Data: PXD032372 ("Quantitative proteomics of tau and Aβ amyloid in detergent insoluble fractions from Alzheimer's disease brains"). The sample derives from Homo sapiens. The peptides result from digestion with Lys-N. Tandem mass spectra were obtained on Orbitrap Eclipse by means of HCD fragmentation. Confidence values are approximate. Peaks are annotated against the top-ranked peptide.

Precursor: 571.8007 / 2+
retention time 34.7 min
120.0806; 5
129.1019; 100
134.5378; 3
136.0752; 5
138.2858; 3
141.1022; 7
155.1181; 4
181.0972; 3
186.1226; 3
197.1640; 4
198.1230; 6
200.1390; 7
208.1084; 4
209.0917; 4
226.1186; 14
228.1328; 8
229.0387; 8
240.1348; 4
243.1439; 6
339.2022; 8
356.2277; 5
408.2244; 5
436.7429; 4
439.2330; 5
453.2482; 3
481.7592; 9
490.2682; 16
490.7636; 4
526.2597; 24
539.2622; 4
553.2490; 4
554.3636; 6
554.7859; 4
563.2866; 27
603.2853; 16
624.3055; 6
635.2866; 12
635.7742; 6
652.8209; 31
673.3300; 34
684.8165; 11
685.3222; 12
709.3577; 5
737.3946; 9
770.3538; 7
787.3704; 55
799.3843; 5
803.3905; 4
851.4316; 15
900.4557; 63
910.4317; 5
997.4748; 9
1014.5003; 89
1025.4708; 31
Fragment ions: 120.0806 = imm F; 136.0752 = imm Y; 200.1390 = internal NL-CO; 226.1186 = b2-NH3; 228.1328 = internal NL; 243.1439 = b2; 339.2022 = b3-NH3; 356.2277 = b3; 439.2330 = y3; 453.2482 = b4-NH3; 526.2597 = y4; 563.2866 = precursor-NH3 2+; 673.3300 = y5; 770.3538 = y6-NH3; 787.3704 = y6; 900.4557 = y7; 997.4748 = y8-NH3; 1014.5003 = y8
Sequences that fit:
  KNLNFSTRY (confident, 99%)
Mods: none; Calculated monoisotopic mass: 1141.5880 Da; Precursor error: -1.0 ppm; Explained intensity: 50%; Cleavages seen: 6 of 8; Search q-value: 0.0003; Protein: Neuronal cell adhesion molecule (NRCAM, Q92823); Location: 1016-1024; Taxon: Homo sapiens; Precursor neutral mass: 1141.587 Da; Order taken from the database: T7-Y9